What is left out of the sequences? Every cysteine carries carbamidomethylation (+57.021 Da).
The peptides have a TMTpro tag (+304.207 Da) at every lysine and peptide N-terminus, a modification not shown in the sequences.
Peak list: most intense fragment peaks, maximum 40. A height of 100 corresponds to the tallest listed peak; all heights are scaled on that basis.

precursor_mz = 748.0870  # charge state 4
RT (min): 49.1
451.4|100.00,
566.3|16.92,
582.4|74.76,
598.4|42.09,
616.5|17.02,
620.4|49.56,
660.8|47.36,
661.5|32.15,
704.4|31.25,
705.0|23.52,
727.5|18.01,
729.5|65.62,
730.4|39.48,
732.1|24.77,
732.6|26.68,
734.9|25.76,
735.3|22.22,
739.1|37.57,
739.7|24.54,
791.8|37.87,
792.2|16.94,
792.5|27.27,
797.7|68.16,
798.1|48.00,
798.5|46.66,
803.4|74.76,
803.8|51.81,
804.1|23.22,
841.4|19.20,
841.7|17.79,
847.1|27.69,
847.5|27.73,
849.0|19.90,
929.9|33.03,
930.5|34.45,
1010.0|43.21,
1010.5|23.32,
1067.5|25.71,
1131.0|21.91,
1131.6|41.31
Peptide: QHMDSSTSAASSSNYCNQMM[Oxidation]K
Match confidence: 45%
Next best: QHMDSSTSAASSSNYCNQM[Oxidation]MK, probability 45%
Same sequence; the site is what is uncertain.
Protein match: Ribonuclease pancreatic (RNASE1, P61823)
Neutral mass: 2988.319 Da
Peak assignments, assuming the first: y1 +K (451.4) | y2 +M[Oxidation] (598.4) | y3 +M (729.5) | y6 +CNQ (1131.6) | y6^2+ (566.3) | y10^2+ (792.2) | b10^2+ (660.8) | b11^2+ +S (704.4) | b15^2+ (929.9) | b16^2+ +C (1010.0) | b18^2+ +NQ (1131.0) | y3 iso1 (730.4)

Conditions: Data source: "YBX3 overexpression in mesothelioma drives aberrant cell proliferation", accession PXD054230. Source species: Homo sapiens. Sample details: material: cultured cells; extract: OOPS interface (RNA-bound proteins); mixed conditions: mesothelioma patient-derived cell lines 7T, 8T, 13T and healthy primary control cells. Protease for the digest: trypsin. The fragmentation method was CID, and the measurements were made on Orbitrap Fusion Lumos. The fragment scans are low resolution (about ±0.5 m/z).